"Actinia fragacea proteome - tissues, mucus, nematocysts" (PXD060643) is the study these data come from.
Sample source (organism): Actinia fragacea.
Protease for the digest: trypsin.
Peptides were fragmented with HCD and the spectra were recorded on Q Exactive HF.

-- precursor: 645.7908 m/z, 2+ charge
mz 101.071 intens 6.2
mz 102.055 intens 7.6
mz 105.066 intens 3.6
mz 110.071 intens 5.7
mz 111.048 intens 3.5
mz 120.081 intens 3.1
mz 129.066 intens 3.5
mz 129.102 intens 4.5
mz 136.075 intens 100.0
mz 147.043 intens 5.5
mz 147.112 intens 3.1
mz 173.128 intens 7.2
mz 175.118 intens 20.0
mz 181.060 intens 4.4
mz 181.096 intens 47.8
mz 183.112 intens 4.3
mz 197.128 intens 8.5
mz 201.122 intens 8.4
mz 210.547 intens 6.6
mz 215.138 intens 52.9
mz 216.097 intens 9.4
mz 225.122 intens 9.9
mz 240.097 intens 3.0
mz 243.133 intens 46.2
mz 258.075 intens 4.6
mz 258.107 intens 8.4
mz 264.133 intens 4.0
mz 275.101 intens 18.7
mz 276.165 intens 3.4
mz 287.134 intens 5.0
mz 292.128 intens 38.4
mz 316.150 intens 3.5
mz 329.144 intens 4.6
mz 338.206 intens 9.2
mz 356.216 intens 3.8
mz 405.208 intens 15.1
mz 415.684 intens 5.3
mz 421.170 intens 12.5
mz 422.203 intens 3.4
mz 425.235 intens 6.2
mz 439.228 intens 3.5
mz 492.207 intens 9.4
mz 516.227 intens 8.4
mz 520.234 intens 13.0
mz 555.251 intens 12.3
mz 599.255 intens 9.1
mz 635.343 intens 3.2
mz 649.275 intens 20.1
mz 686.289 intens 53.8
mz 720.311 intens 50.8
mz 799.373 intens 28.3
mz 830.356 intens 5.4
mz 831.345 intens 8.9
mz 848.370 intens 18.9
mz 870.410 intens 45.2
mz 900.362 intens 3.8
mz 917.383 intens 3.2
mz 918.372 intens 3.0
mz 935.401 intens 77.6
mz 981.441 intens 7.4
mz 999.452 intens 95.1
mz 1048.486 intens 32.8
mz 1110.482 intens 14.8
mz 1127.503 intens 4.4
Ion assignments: y1 +R = 175.118, y2 +T = 276.165, y3 +Y = 439.228, y4 +C(+57.02) = 599.255, y5 +S = 686.289, y6 +I = 799.373, y7 +A = 870.410, y8 +E = 999.452, y9 +Q = 1127.503, b2 +YQ = 292.128, b3 +E = 421.170, b4 +A = 492.207, y3-NH3 = 422.203, y8-H2O = 981.441, y9-NH3 = 1110.482, y9-H2O++ = 555.251, b2-NH3 = 275.101, a2 = 264.133, internal-IS-CO = 173.128, internal-IS-H2O = 183.112, internal-IS = 201.122, internal-QE-H2O = 240.097, internal-QE = 258.107, internal-QEA = 329.144, Q immonium = 101.071, E immonium = 102.055, Y immonium = 136.075
Leading candidate: YQEAISC(+57.02)YTR (prob. 99%)
Modified residues: carbamidomethylation on C7
Chemical formula: C55H83N15O19S
Matched intensity: 51%
Bond coverage: 9 of 9
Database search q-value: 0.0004
Observed mass: 1289.567 Da
Another precursor seems to contribute: ELLSQAEDTER/2 at m/z 645.81, with b2 = 243.133, b3 = 356.216, y3 = 405.208, y4 = 520.234, y5 = 649.275, y6 = 720.311, y7 = 848.370, y8 = 935.401, y9 = 1048.486